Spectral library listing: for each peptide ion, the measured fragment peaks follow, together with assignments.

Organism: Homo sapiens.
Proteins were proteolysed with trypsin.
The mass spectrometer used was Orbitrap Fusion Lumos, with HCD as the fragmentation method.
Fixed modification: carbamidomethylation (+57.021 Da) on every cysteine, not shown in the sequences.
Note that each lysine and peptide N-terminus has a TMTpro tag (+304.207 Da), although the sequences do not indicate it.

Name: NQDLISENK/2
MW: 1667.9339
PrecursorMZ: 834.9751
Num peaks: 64
168.201 20
178.400 31
178.403 95
178.409 999
230.170 144
232.177 39
233.180 44
272.172 78
305.215 130 cleaved tag
388.288 57
391.262 23 a1
419.258 141 b1
451.320 144 y1
519.321 19 a2
547.316 73 b2
565.330 20
565.363 186 y2
662.344 414 b3
694.406 88 y3
747.431 38 a4
763.427 29 y4-H2O
775.427 356 b4
781.438 468 y4
802.950 28
812.467 20
825.970 122 parent-H2O(2+)
826.463 241 parent-NH3(2+)
847.471 20
860.516 65 a5
871.485 21 b5-NH3
888.511 422 b5
894.522 139 y5
929.340 19
957.533 36 b6-H2O
975.543 97 b6
1007.605 214 y6
1076.595 20 a7
1086.574 42 b7-H2O
1104.586 140 b7
1122.631 78 y7
1218.628 103 b8
1233.666 16 y8-NH3
1236.639 62
1250.691 62 y8
1276.632 16
1354.693 17
1364.733 81
1397.713 16
1421.756 16
1436.765 62
1439.777 78
1478.788 19
1489.790 30
1490.785 76
1491.777 95
1494.791 63
1495.798 81
1496.797 101
1506.811 96
1507.803 382
1508.802 514
1511.812 244
1512.814 310
1513.818 433
Posterior probability: 0.99

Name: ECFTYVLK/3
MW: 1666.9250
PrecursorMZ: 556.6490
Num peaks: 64
116.017 24
119.049 26
120.081 251 imm(F)
136.076 777 imm(Y)
178.408 133
185.165 41 internal VL-CO
213.160 12 internal VL
219.113 12
230.170 54
231.113 64 internal FT-H2O
232.177 11
233.180 21
235.144 93 internal YV-CO
237.123 47 internal TY-CO
249.123 13 internal FT
263.139 30 internal YV
265.118 22 internal TY
282.706 31 y2(2+)
297.648 44
305.215 58 cleaved tag
325.677 14
388.288 30
391.143 51
398.703 38
403.695 20
406.263 15 a1
412.200 13
412.701 281
421.706 178
433.254 11
434.257 230 b1
450.317 35
451.283 42
451.320 868 y1
461.305 16
480.235 81
494.232 20
503.279 65
563.402 43
564.404 999 y2
566.293 43 a2
576.277 25 b2-H2O
593.285 19
594.288 453 b2
650.347 21
663.473 266 y3
713.362 88 a3
740.354 12
741.356 290 b3
798.377 84
814.409 60 a4
823.391 24
824.393 641 b4-H2O
826.536 104 y4
841.402 19
842.404 572 b4
927.582 11 y5
959.461 15
961.440 25
977.471 102 a5
987.456 100 b5-H2O
1005.466 333 b5
1076.540 12 a6
1104.535 59 b6
Posterior probability: 0.99